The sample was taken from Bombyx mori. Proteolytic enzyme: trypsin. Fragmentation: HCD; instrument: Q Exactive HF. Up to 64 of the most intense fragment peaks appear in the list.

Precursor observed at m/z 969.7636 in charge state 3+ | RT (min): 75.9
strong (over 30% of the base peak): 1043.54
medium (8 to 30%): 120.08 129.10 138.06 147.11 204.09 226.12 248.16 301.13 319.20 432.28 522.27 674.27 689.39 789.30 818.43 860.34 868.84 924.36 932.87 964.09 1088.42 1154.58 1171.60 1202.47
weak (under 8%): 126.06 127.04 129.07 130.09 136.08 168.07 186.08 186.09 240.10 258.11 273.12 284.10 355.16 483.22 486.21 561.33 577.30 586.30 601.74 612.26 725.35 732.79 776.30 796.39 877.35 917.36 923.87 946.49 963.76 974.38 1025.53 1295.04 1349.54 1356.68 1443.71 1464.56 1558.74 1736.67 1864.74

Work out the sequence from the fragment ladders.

Converting the precursor at m/z 969.7636 (3+) to neutral mass gives 2906.269 Da.

y series | from C-terminus | start H2O + H+ (19.018):
y1 147.11: +128.09 = K
y2 248.16: +101.05 = T
y3 319.20: +71.04 = A
y4 432.28: +113.08 = L/I
y5 561.33: +129.05 = E
y6 689.39: +128.06 = Q
y7 818.43: +129.04 = E
y8 946.49: +128.06 = Q
y9 1043.54: +97.05 = P
y10 1171.60: +128.06 = Q
y12 1356.68: +185.08 = a gap (could be A + N, or G + Q, in either order)
y13 1443.71: +87.03 = S
y14 1558.74: +115.03 = D
The gap from the last y ion to the whole peptide (MH+) is 1348.54, which corresponds to an unassigned stretch

b series, N-terminal residue first, counted from a proton (1.007):
b2 301.13: +300.12 = a gap (could be H + Y, or N + W, in either order)
b4 486.21: +185.08 = a gap (could be A + N, or G + Q, in either order)
b6 674.27: +188.06 = a gap (could be G + M, or S + T, in either order)
b7 789.30: +115.03 = D
b8 860.34: +71.04 = A
b9 917.36: +57.02 = G
b10 974.38: +57.02 = G
b11 1088.42: +114.04 = N
b12 1202.47: +114.05 = N
b13 1349.54: +147.07 = F
b14 1464.56: +115.02 = D
b? 1736.67: +272.11 = an unassigned stretch
b? 1864.74: +128.07 = Q

Together the steps give [gap 300.12][gap 185.08][gap 188.06]DAGGNNFDS[gap 185.08]QPQEQELATK, with each open stretch written as its mass. I and L are not distinguished.

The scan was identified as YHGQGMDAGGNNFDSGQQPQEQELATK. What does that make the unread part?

300.12 Da is YH, whose residues add up to 300.122.
185.08 Da is GQ, whose residues add up to 185.080.
188.06 Da is GM, whose residues add up to 188.062.
185.08 Da is GQ, whose residues add up to 185.080.
Whole peptide: calculated 2906.253 Da, measured 2906.269.

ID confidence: 0.99
Labelled peaks: 120.08 [immonium F], 129.07 [int(AG)], 129.10 [y1-H2O], 130.09 [y1-NH3], 136.08 [immonium Y], 147.11 [y1], 186.09 [int(GQ)], 226.12 [int(QP)], 240.10 [int(QE-H2O)], 248.16 [y2], 258.11 [int(QE)], 273.12 [int(SGQ)], 301.13 [b2], 319.20 [y3], 355.16 [int(PQE)], 432.28 [y4], 483.22 [int(QPQE)], 486.21 [b4], 522.27 [y9 2+], 561.33 [y5], 577.30 [y10-H2O 2+], 586.30 [y10 2+], 601.74 [b12 2+], 612.26 [int(PQEQE)], 674.27 [b6], 689.39 [y6], 725.35 [int(PQEQEL)], 732.79 [b14 2+], 776.30 [b15 2+], 789.30 [b7], 818.43 [y7], 860.34 [b8], 868.84 [b17 2+], 917.36 [b9], 923.87 [b18-H2O 2+], 924.36 [b18-NH3 2+], 932.87 [b18 2+], 946.49 [y8], 963.76 [p-H2O 3+], 964.09 [p-NH3 3+], 974.38 [b10], 1025.53 [y9-H2O], 1043.54 [y9], 1088.42 [b11], 1154.58 [y10-NH3], 1171.60 [y10], 1202.47 [b12], 1295.04 [b24 2+], 1349.54 [b13], 1356.68 [y12], 1443.71 [y13], 1464.56 [b14], 1558.74 [y14], 1736.67 [b17], 1864.74 [b18]